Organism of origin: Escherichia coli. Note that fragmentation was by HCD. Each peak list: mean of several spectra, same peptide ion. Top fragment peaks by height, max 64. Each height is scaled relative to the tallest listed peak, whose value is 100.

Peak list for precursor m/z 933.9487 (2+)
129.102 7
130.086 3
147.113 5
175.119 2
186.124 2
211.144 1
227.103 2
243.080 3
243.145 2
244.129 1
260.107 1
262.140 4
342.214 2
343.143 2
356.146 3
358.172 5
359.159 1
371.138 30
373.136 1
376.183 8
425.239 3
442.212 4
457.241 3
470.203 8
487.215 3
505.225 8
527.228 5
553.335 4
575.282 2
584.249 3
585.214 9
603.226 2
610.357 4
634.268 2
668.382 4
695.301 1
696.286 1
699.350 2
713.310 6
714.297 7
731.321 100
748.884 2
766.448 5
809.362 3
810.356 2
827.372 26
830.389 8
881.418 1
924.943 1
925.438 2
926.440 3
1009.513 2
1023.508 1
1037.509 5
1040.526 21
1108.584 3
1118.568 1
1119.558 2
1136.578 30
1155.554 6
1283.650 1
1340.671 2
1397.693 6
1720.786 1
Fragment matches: [(147.113, "y1 +K"), (262.140, "y2 +D"), (376.183, "y3 +N"), (505.225, "y4 +E"), (634.268, "y5 +E"), (731.321, "y6 +P"), (830.389, "y7 +V"), (1040.526, "y9 +PL"), (1155.554, "y10 +D"), (1283.650, "y11 +K"), (1340.671, "y12 +G"), (1397.693, "y13 +G"), (699.350, "y13(2+)"), (748.884, "y14(2+) +V"), (243.080, "b2 +Q[Gln->pyro-Glu]M"), (371.138, "b3 +Q"), (470.203, "b4 +V"), (527.228, "b5 +G"), (584.249, "b6 +G"), (827.372, "b8 +KD"), (1037.509, "b10 +PL"), (1136.578, "b11 +V"), (1720.786, "b16"), (129.102, "y1-H2O"), (130.086, "y1-NH3"), (244.129, "y2-H2O"), (358.172, "y3-H2O"), (359.159, "y3-NH3"), (487.215, "y4-H2O"), (713.310, "y6-H2O"), (714.297, "y6-NH3"), (926.440, "y8-NH3"), (1023.508, "y9-NH3"), (809.362, "b8-H2O"), (1118.568, "b11-H2O"), (1119.558, "b11-NH3"), (343.143, "a3"), (442.212, "a4"), (1009.513, "a10"), (1108.584, "a11"), (924.943, "prec-H2O(2+)"), (925.438, "prec-NH3(2+)"), (186.124, "internal GK"), (211.144, "internal PL"), (227.103, "internal PE"), (243.145, "internal GGK"), (260.107, "internal MQ"), (342.214, "internal VGGK"), (356.146, "internal PEE"), (373.136, "internal EEN"), (425.239, "internal DPLV"), (585.214, "internal PEEND"), (810.356, "b8-H2O 13C")]
Top candidate: Q[Gln->pyro-Glu]MQVGGKDPLVPEENDK
Certainty: 99%
Bond coverage: 14 of 16; From protein: DNA-directed RNA polymerase subunit omega (rpoZ, P0A800); Location: 29-45; Protein's organism: Escherichia coli